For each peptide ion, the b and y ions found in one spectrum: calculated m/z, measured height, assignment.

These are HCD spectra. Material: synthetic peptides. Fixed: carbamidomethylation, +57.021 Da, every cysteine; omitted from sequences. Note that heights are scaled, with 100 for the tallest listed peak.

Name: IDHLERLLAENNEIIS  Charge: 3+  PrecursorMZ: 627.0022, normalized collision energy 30
106.050	6	y1
219.134	25	y2
229.118	2	b2
366.177	6	b3
439.248	1	b7^2+
479.261	3	b4
495.790	3	b8^2+
531.309	5	b9^2+
595.830	11	b10^2+
608.304	1	b5
652.852	19	b11^2+
700.873	3	y12^2+
709.873	40	b12^2+
764.405	2	b6
774.394	100	b13^2+
830.936	10	b14^2+
877.489	3	b7
990.573	11	b8
1061.610	5	b9
1190.653	5	b10
1304.696	2	b11
1547.781	2	b13

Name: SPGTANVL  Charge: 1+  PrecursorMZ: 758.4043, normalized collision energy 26
185.092	4	b2
231.170	2	y2
242.114	2	b3
343.161	15	b4
345.213	2	y3
414.198	27	b5
416.250	3	y4
517.298	2	y5
528.241	30	b6
574.320	2	y6
627.310	100	b7
671.372	11	y7

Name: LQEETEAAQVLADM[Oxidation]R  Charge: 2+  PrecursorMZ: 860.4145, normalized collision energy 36
175.119	21	y1
242.150	100	b2
322.154	75	y2
371.193	32	b3
437.181	14	y3
500.235	8	b4
508.218	32	y4
601.283	2	b5
621.302	32	y5
720.371	19	y6
730.325	3	b6
801.362	3	b7
848.429	17	y7
872.400	3	b8
919.467	27	y8
990.504	27	y9
1119.546	14	y10
1220.594	14	y11
1349.637	6	y12
1478.679	8	y13

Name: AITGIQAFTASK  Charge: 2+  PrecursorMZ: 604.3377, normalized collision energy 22
147.113	3	y1
185.128	46	b2
234.145	6	y2
286.176	18	b3
305.182	6	y3
343.198	15	b4
406.230	9	y4
433.243	4	y8^2+
456.282	14	b5
512.277	100	y10^2+
553.298	8	y5
568.819	4	y11^2+
584.340	4	b6
624.335	13	y6
655.377	3	b7
752.394	26	y7
802.446	2	b8
865.478	5	y8
922.499	15	y9
1023.547	33	y10

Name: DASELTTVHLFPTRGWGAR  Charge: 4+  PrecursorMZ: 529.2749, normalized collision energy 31
175.119	9	y1
187.071	57	b2
274.103	8	b3
403.146	3	b4
433.235	38	y11^3+
450.744	24	y8^2+
466.258	8	y12^3+
499.941	16	y13^3+
524.278	46	y9^2+
533.623	45	y14^3+
546.278	4	y5
571.318	41	y15^3+
580.820	57	y10^2+
614.332	8	y16^3+
643.343	24	y17^3+
649.349	100	y11^2+
698.883	36	y12^2+
749.407	51	y13^2+
799.931	58	y14^2+
856.473	30	y15^2+